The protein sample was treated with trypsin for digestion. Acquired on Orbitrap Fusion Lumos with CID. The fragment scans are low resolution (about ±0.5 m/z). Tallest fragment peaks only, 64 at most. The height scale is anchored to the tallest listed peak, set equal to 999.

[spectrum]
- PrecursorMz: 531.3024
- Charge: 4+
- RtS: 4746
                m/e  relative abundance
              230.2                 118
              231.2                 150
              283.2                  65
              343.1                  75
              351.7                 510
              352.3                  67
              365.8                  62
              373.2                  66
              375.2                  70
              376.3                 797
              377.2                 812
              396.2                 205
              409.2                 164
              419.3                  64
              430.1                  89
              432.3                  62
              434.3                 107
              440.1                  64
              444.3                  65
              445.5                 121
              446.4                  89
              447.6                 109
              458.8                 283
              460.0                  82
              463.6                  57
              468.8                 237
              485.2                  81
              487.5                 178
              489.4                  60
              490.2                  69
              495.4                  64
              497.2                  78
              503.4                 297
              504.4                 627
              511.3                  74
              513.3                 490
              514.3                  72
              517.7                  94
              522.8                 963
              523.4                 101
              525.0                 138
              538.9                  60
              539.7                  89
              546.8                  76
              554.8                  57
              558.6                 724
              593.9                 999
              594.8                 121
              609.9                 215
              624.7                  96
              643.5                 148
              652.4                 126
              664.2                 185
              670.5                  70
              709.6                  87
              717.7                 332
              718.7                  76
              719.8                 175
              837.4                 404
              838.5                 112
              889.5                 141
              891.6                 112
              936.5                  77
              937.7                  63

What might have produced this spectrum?
[TMT6plex]-SLYDEVAAQGEVVRK[TMT6plex]
Chance of being right: 99%
Other possibilities: -

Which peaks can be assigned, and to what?
376.3 = y1, 365.8 = y4²⁺, 458.8 = y6²⁺, 522.8 = y7²⁺, 558.6 = y8²⁺, 593.9 = y9²⁺, 643.5 = y10²⁺, 837.4 = b5, 936.5 = b6, 504.4 = b7²⁺, 539.7 = b8²⁺, 495.4 = b7-H2O²⁺, 430.1 = b2 or y5²⁺, 838.5 = b5+i

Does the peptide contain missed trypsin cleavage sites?
Yes; the enzyme missed 1, after R14.

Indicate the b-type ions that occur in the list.
b5, b6, b7 and b8.

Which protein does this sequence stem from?
Bifunctional glutamate/proline--tRNA ligase (EPRS1, P07814), residues 825 to 839.